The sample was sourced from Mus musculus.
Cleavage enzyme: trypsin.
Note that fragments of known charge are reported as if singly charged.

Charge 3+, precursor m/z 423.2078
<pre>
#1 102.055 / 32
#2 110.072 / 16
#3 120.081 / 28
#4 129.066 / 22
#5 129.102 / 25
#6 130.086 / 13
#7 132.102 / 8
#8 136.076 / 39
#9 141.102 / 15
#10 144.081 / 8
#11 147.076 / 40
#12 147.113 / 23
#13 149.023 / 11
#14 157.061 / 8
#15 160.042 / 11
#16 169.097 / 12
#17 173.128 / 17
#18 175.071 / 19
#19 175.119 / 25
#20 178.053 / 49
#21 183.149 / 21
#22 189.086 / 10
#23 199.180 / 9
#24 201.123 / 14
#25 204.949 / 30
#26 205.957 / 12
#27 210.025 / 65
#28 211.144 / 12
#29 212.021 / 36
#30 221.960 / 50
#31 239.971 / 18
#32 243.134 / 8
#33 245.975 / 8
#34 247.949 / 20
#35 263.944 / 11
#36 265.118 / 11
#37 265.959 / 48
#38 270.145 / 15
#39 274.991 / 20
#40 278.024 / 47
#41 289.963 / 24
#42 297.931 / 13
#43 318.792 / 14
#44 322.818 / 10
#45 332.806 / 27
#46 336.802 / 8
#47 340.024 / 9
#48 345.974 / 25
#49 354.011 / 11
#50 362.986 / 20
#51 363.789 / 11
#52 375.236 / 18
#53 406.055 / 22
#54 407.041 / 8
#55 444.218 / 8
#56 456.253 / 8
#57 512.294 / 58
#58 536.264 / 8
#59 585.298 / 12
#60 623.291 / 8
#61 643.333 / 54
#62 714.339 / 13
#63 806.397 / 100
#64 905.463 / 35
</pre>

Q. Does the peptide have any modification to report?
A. Nope.

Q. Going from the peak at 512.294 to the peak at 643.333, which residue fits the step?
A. The gap comes to 131.039. The residue that fits is methionine (M), residue mass 131.040.

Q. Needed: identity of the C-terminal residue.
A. R, arginine.

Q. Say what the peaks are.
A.
- 175.119: y1+
- 375.236: y3+
- 512.294: y4+
- 643.333: y5+
- 806.397: y6+
- 905.463: y7+
- 175.071: b2+
- 157.061: b2-H2O+
- 147.076: a2+
- 110.072: imm(H)
- 136.076: imm(Y)

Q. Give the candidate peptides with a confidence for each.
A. SSSTVYMHLSR
P(correct): 0.99